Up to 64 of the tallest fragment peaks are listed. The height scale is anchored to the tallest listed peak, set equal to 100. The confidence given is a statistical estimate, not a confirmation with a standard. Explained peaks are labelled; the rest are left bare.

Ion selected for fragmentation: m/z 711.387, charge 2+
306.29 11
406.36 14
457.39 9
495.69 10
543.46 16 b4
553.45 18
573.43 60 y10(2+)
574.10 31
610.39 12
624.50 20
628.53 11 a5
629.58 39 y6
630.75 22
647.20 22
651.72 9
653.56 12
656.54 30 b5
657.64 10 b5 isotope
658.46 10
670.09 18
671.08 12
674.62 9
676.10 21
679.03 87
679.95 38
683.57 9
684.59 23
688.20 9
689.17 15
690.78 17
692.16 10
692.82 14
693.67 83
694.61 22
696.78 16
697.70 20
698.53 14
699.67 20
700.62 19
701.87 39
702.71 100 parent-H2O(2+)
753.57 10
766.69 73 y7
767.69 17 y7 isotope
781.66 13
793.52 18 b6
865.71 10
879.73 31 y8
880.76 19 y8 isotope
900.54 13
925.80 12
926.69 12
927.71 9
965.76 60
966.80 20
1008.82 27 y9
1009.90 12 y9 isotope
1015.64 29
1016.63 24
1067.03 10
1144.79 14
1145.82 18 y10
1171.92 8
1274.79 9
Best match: YLHELHGANVIR, probability 99%
Elemental formula: C64H100N20O17
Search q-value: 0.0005
Neutral mass: 1420.759 Da
Stretches of unproven order: Y1-L2, G7-R12

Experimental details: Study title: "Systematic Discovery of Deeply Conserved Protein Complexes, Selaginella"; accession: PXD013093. Taxon: Selaginella moellendorffii. The sample: run type: fraction series; material: green tissue; extract: native protein extract, size exclusion chromatography; fraction: SEC fraction 23. Peptides were produced with trypsin as the protease. Mass spectrometer used: Orbitrap Fusion Lumos. Fragment masses are of low resolution, good to about 0.5 m/z.